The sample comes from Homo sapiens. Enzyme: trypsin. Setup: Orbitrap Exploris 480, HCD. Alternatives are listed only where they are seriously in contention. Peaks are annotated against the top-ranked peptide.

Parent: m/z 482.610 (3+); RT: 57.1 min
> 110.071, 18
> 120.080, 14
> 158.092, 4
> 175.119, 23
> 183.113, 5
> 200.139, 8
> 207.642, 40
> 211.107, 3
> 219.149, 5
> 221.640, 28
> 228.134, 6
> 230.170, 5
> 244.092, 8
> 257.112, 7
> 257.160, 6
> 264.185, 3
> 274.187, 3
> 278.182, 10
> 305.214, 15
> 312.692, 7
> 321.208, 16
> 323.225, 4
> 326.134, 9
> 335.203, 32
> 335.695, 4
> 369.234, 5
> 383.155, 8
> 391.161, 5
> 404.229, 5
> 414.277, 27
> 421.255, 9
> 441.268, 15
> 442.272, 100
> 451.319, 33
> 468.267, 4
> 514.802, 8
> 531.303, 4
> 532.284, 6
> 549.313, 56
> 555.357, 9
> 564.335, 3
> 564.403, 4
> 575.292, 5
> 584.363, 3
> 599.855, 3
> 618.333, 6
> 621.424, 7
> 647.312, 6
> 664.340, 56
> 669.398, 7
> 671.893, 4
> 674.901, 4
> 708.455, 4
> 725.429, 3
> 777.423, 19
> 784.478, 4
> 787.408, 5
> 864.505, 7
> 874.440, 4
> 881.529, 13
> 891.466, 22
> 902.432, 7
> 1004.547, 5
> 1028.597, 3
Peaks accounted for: 175.119 y1+, 274.187 y2+, 421.255 y3+, 549.313 y4+, 664.340 y5+, 777.423 y6+, 891.466 y7+, 1004.547 y8+, 442.272 b1+, 221.640 b1++, 555.357 b2+, 278.182 b2++, 669.398 b3+, 335.203 b3++, 158.092 y1-NH3+, 257.160 y2-NH3+, 404.229 y3-NH3+, 531.303 y4-H2O+, 532.284 y4-NH3+, 647.312 y5-NH3+, 874.440 y7-NH3+, 414.277 a1+, 200.139 internal IN-CO, 228.134 internal IN, 244.092 internal DQ, 391.161 internal DQF, 110.071 imm H, 120.080 imm F, 305.214 intact tag
Assignment: [TMTpro]-HINIDQFVR (0.99)
Modified residues: a TMTpro tag on the N-terminus | Elemental formula: C59[13C]7H105N17[15N]2O17 | Precursor neutral mass: 1444.808 Da | Order not fixed by the main ion series: none